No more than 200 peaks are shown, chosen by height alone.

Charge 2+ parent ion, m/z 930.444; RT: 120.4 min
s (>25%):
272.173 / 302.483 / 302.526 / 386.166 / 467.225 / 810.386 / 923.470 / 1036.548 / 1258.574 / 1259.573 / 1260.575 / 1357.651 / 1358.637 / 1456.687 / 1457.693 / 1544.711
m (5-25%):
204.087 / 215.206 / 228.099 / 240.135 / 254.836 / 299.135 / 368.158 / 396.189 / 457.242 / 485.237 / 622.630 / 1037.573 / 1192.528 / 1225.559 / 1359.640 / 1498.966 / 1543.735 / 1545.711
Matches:
1. SGTASVVC(+119.00)LLNNFYPR (90%)
Elemental formula: C80H126N22O25S2
Calculated mass: 1858.8706 Da
Matched intensity: 62%
Cleavages seen: 8 of 15
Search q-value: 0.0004
Identified fragments:
y10	1357.651
y9	1258.574
y9 13C	1259.573
y2	272.173
y7	923.470
y6	810.386
y11	1456.687
y8	1036.548
b5-18	386.166
y11 13C	1457.693
y9 13C2	1260.575
b6-18	485.237
y12	1543.735
b4-18	299.135
b3-18	228.099

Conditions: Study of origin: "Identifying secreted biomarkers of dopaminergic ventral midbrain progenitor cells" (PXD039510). Sample from Homo sapiens. Enzymatic digestion was performed using trypsin. The experiment used HCD for fragmentation.